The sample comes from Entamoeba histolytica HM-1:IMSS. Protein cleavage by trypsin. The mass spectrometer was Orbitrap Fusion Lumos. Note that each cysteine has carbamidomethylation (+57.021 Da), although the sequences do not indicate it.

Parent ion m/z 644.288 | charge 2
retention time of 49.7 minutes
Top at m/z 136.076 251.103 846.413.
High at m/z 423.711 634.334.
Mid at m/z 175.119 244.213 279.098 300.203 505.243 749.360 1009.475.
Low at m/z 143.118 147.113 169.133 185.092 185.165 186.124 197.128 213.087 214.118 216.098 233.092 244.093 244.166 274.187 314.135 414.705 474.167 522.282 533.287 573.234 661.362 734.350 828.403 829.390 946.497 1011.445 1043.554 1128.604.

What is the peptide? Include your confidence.
1. DYYPDTCVVR (confidence 0.99)

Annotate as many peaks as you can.
136.076 [imm. Y] | 175.119 [y1] | 185.092 [internal PD-CO] | 213.087 [internal PD] | 251.103 [a2] | 274.187 [y2] | 279.098 [b2] | 314.135 [internal PDT] | 414.705 [y7-H2O²⁺] | 423.711 [y7²⁺] | 474.167 [internal PDTC] | 505.243 [y8²⁺] | 533.287 [y4] | 573.234 [internal PDTCV] | 634.334 [y5] | 749.360 [y6] | 828.403 [y7-H2O] | 829.390 [y7-NH3] | 846.413 [y7] | 1009.475 [y8]